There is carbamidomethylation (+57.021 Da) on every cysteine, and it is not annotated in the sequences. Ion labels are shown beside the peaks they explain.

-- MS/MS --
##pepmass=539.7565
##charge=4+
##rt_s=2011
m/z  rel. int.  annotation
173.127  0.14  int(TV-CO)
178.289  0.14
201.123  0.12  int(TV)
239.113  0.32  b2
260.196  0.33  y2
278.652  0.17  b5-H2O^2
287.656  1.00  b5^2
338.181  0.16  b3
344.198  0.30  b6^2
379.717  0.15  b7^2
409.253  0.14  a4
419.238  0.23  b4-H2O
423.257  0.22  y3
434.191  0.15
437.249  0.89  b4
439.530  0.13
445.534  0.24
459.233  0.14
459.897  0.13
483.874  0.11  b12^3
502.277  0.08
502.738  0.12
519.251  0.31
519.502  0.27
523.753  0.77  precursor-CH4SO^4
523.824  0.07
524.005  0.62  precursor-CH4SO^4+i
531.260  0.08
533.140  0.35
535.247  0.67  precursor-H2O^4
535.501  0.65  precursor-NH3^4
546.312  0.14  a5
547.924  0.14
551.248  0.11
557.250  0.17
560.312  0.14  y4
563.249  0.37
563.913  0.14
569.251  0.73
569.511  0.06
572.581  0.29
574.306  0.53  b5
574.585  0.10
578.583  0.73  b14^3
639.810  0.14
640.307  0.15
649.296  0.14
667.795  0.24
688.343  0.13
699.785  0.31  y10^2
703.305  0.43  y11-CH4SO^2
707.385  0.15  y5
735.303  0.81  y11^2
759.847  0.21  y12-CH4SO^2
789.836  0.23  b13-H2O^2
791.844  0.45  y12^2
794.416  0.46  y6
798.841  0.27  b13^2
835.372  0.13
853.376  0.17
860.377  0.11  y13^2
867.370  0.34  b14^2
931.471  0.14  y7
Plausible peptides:
1. HTVVHLACM(ox)CHSFHYIK (confidence 99%)
Modified residues: oxidation on M9; Elemental formula: C95H142N28O24S3; Calculated monoisotopic mass: 2154.9914 Da; Mass error: +2.5 ppm; Intensity explained: 70%; Bonds covered: 12 of 16; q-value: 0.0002; Organism: Mus musculus; Neutral mass: 2154.997 Da; Order taken from the database: H1-T2, C8-C10, I16-K17

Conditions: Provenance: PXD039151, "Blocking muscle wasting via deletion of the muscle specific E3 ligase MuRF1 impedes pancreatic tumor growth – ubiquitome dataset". Organism(s): Mus musculus. Tibialis anterior muscles pooled per group (3-6 mice), proteins extracted and trypsin digested, diGly (K-ε-GG) peptides enriched with the PTMScan Ubiquitin Remnant Motif kit, LC-MS/MS on Orbitrap Fusion Lumos. Sample conditions: material: tibialis anterior muscle (pooled); extract: diGly (K-ε-GG) ubiquitin remnant peptide enrichment. The peptides come from proteins digested with trypsin. The peptide ions were fragmented by HCD; the mass spectrometer was Orbitrap Fusion Lumos.